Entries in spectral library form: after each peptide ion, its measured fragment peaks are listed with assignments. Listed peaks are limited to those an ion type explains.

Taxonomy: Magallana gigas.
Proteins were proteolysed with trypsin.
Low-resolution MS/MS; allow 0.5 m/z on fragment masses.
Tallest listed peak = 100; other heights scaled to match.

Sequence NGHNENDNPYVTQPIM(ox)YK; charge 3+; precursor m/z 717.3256
310.26,4 y2; 457.26,7 y3; 496.55,9 b9²⁺; 569.71,18 b10-NH3²⁺ or b10-H2O²⁺
578.36,35 b10²⁺; 627.96,72 b11²⁺; 667.34,100 y5; 668.35,30 y5 M+1
678.37,36 b12²⁺; 685.45,4 y11²⁺; 742.44,57 b13²⁺; 781.38,4 b7
795.41,9 y6; 847.61,10 b15²⁺; 895.29,20 b8; 896.37,49 y7
897.37,19 y7 M+1; 921.03,11 b16²⁺; 995.48,16 y8; 996.48,13 y8 M+1
1155.43,5 b10; 1156.44,3 b10 M+1; 1254.52,6 b11; 1255.65,6 y10
ID confidence: firm, 99%

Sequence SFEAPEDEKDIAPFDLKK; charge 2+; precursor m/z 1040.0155
364.23,17 b3; 388.49,13 y3; 435.19,8 b4; 503.28,7 y4
661.44,10 b6; 729.48,16 y6-H2O; 747.55,54 y6; 748.50,26 y6 M+1
776.19,14 b7; 777.06,5 b7 M+1; 800.52,6 y7-H2O; 814.12,24 y14-H2O²⁺
818.50,37 y7; 823.10,100 y14²⁺; 849.67,18 y15-H2O²⁺; 858.76,98 y15²⁺
902.95,6 b16²⁺; 905.25,19 b8; 914.18,23 y16-H2O²⁺; 923.11,22 y16²⁺
931.52,40 y8; 932.61,20 y8 M+1; 987.71,8 y17-H2O²⁺; 1031.17,32 prec-H2O²⁺
1046.66,11 y9; 1047.56,7 y9 M+1; 1148.48,36 b10; 1149.47,21 b10 M+1
1174.74,19 y10; 1175.59,13 y10 M+1; 1261.63,42 b11; 1262.55,24 b11 M+1
1303.71,42 y11; 1304.66,31 y11 M+1; 1332.51,52 b12; 1333.61,47 b12 M+1
1418.70,8 y12; 1419.83,8 y12 M+1; 1576.75,6 b14; 1644.86,28 y14
1645.87,32 y14 M+1; 1691.76,15 b15
ID confidence: firm, 99%

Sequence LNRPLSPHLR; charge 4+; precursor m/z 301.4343
261.76,3 y4²⁺; 326.09,9 y8³⁺; 364.13,100 y9³⁺; 410.41,4 y7²⁺
ID confidence: firm, 98%

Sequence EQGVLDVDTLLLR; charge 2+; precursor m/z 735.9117
240.12,5 b2-H2O; 258.18,2 b2; 288.33,7 y2; 297.19,10 b3-H2O
396.29,34 b4-H2O; 401.37,18 y3; 402.31,3 y3 M+1; 414.35,6 b4
509.27,20 b5-H2O; 514.45,8 y4; 527.33,2 b5; 615.44,23 y5
616.50,8 y5 M+1; 624.30,15 b6-H2O; 642.45,3 b6; 712.51,6 y6-H2O
723.47,19 b7-H2O; 726.73,17 prec-H2O²⁺; 730.48,16 y6; 829.52,30 y7
830.64,9 y7 M+1; 856.47,2 b8; 944.57,79 y8; 945.54,21 y8 M+1
1039.64,4 y9-H2O; 1052.62,4 b10-H2O; 1057.64,100 y9; 1058.64,37 y9 M+1
1070.64,2 b10; 1156.66,5 y10; 1165.62,8 b11-H2O; 1213.73,16 y11
1214.82,9 y11 M+1; 1278.71,3 b12-H2O; 1279.70,5 b12-NH3; 1296.70,2 b12
1297.66,2 b12 M+1
ID confidence: firm, 99%

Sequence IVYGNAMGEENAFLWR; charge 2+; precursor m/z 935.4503
361.30,13 y2; 474.31,24 y3; 475.27,7 y3 M+1; 530.30,6 b5-NH3
600.42,5 b6-H2O; 601.34,11 b6-NH3; 602.31,5 b6-NH3 M+1; 618.34,12 b6
619.32,5 b6 M+1; 621.37,29 y4; 622.33,9 y4 M+1; 692.40,10 y5
732.41,16 b7-NH3; 733.40,6 b7-NH3 M+1; 749.38,5 b7; 806.46,17 y6 or b8
829.59,100 y14²⁺; 918.49,50 y7-NH3 or b9-NH3; 1064.52,14 y8 or b10; 1121.52,61 y9
1122.51,30 y9 M+1; 1232.49,8 b12-NH3; 1249.49,12 b12; 1250.54,9 b12 M+1
1252.60,36 y10; 1253.56,24 y10 M+1; 1323.57,10 y11; 1324.63,8 y11 M+1
1379.58,6 b13-NH3; 1396.64,10 b13; 1397.64,7 b13 M+1; 1494.62,11 y13
1495.73,5 y13 M+1; 1509.78,10 b14; 1510.72,6 b14 M+1; 1695.85,5 b15
1696.84,6 b15 M+1
ID confidence: firm, 99%